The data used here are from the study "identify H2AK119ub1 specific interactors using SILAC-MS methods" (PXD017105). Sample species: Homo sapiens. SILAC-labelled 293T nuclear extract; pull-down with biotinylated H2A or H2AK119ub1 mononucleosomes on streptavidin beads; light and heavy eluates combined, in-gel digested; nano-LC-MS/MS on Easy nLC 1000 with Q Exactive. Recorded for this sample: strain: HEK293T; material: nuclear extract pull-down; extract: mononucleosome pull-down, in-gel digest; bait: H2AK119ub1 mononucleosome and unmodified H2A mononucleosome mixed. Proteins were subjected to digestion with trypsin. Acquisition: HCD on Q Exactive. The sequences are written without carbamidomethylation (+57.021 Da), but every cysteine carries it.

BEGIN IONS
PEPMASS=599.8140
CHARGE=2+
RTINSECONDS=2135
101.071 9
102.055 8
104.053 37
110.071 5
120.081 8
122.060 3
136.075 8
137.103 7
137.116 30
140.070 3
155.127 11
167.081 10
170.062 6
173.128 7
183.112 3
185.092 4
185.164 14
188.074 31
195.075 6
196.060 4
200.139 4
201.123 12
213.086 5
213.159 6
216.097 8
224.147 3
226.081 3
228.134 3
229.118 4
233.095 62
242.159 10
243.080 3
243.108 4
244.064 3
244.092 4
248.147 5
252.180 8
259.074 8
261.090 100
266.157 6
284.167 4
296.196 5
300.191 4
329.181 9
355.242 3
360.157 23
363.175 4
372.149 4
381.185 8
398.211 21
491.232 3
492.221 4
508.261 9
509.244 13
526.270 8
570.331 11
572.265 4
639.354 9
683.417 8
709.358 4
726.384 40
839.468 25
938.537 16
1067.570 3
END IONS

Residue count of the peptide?
It contains 10 residues.

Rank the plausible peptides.
MEVISLQNEK(+8) (0.99)

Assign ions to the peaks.
261.090 [b2], 233.095 [a2], 726.384 [y6], 104.053 [imm(M)], 137.116 [y1-H2O], 839.468 [y7], 360.157 [b3], 398.211 [y3], 938.537 [y8], 185.164 [int(VI-CO)], 509.244 [y4-NH3], 201.123 [int(IS)], 155.127 [y1], 639.354 [y5], 329.181 [int(SLQ)], 101.071 [imm(Q)], 508.261 [y4-H2O], 102.055 [imm(E)], 526.270 [y4], 216.097 [int(NE-CO)], 381.185 [y3-NH3], 173.128 [int(IS-CO)], 213.159 [int(VI)], 266.157 [y2-H2O], 243.108 [int(QN)], 372.149 [int(QNE)], 300.191 [int(VIS)], 284.167 [y2], 229.118 [int(EV)], 709.358 [y6-NH3], 244.092 [int(NE)], 183.112 [int(IS-H2O)], 226.081 [int(NE-H2O)], 1067.570 [y9], 243.080 [b2-H2O]

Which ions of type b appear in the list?
b2 and b3.

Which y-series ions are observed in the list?
y1, y2, y3, y4, y5, y6, y7, y8 and y9.

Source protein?
DNA repair protein RAD50 (RAD50, Q92878), residues 502 to 511.

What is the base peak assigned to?
You are looking at b2 at m/z 261.090, which corresponds to the first 2 residues (ME), charge 1+.